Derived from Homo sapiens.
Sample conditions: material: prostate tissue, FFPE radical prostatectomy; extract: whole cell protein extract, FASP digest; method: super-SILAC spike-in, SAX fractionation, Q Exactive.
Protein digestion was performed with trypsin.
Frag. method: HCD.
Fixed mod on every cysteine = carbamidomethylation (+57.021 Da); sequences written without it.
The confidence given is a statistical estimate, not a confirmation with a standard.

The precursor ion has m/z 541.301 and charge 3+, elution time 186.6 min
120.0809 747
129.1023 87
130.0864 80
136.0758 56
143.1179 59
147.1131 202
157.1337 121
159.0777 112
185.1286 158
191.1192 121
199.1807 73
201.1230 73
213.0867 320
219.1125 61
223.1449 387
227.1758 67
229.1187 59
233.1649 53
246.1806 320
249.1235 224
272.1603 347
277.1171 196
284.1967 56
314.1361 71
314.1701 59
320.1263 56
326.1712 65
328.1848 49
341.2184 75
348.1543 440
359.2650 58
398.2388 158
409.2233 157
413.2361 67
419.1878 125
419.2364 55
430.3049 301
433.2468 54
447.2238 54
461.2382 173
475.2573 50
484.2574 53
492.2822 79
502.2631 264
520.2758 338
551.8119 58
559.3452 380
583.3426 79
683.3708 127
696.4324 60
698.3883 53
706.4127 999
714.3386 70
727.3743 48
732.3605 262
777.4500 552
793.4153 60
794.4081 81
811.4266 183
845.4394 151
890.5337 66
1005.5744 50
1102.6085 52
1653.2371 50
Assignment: TGLFTPDLAFEAIVK 99%
Mods: none
Elemental formula: C77H120N16O22
Matched intensity: 78%
Protein's organism: Homo sapiens
Measured neutral mass: 1620.881 Da
Residues whose order the peaks leave open: T1-G2, F4-T5
Annotation: immonium F = 120.0809, y1-H2O = 129.1023, y1-NH3 = 130.0864, y1 = 147.1131, int(LA-CO) = 157.1337, b2 = 159.0777, int(LA) = 185.1286, int(AF-CO) = 191.1192, int(DL-CO) = 201.1230, int(PD) = 213.0867, int(AF) = 219.1125, int(DL) = 229.1187, y2 = 246.1806, int(FT) = 249.1235, b3 = 272.1603, int(FE) = 277.1171, int(AIV) = 284.1967, int(TPD) = 314.1361, int(EAI) = 314.1701, int(PDL) = 326.1712, int(AFE) = 348.1543, y3 = 359.2650, int(EAIV) = 413.2361, y4 = 430.3049, int(DLAF) = 447.2238, int(LAFE) = 461.2382, a5 = 492.2822, b5-H2O = 502.2631, b5 = 520.2758, y10 2+ = 551.8119, y5 = 559.3452, y6 = 706.4127, b7-H2O = 714.3386, b7 = 732.3605, y7 = 777.4500, b8 = 845.4394, y8 = 890.5337, y9 = 1005.5744, y10 = 1102.6085